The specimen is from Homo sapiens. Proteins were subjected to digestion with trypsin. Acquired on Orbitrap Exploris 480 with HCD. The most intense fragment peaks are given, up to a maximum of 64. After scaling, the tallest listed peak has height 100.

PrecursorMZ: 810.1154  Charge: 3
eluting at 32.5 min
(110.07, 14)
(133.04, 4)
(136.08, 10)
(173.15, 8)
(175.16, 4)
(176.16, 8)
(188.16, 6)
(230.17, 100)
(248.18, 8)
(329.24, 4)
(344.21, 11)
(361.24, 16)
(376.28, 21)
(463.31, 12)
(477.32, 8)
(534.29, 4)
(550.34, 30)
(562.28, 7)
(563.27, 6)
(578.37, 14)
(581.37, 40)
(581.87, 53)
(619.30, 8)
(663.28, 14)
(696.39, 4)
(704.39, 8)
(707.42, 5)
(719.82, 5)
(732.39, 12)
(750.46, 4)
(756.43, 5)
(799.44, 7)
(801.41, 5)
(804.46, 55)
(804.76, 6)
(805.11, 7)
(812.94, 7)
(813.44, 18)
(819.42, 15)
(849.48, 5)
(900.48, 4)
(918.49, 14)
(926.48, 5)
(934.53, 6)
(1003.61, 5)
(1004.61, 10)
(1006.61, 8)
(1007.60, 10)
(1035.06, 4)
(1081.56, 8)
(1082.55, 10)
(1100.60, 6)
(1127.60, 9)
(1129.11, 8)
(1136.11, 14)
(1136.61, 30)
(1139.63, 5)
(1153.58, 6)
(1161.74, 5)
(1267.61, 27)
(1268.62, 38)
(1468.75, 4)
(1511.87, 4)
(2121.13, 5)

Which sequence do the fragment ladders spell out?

Precursor: m/z 810.1154; charge: 3+; neutral mass: 2427.324 Da.

Beginning at water plus a proton (19.018), read the y ions from the C-terminus:
y1 376.28: +357.26 = K(+229.16)
y2 477.32: +101.04 = T
y3 578.37: +101.05 = T
y4 707.42: +129.05 = E
y5 804.46: +97.04 = P
y6 1161.74: +357.28 = K(+229.16)
The gap from the last y ion to the whole peptide (MH+) is 1266.59, which corresponds to an unread stretch

The b series is read from the N-terminus and starts from a proton (1.007):
b1 344.21: +343.20 = N with the terminal +229.16
b 562.28: +218.07 = a mass that would fit A + M(+15.99), or M + S
b 619.30: +57.02 = G
b 732.39: +113.09 = L/I
b 819.42: +87.03 = S
b 918.49: +99.07 = V
b 1081.56: +163.07 = Y
b 1267.61: +186.05 = a mass that would fit A + D, or E + G

That gives [TMT6plex]-N<gap 218.07>GLSVY<gap 186.05>K[TMT6plex]PETTK[TMT6plex]; these steps do not settle the rest. L is written for L/I.

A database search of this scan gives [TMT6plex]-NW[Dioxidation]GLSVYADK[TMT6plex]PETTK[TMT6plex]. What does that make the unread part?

W[Dioxidation] weighs 218.069, for the gap of 218.07.
AD weighs 186.064, for the gap of 186.05.
Whole peptide: calculated 2427.325 Da, measured 2427.324.

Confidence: 90%
Marked peaks: y1 = 376.28 | y2 = 477.32 | y3 = 578.37 | y4 = 707.42 | y5 = 804.46 | y6 = 1161.74 | y6^2 = 581.37 | b1 = 344.21 | b2 = 562.28 | b3 = 619.30 | b4 = 732.39 | b5 = 819.42 | b6 = 918.49 | b7 = 1081.56 | b9 = 1267.61 | b10^2 = 812.94 | b5-H2O = 801.41 | b6-H2O = 900.48 | a2 = 534.29 | a4 = 704.39 | imm Y = 136.08 | intact tag = 230.17 | y6^2 isotope = 581.87 | b7 isotope = 1082.55 | b9 isotope = 1268.62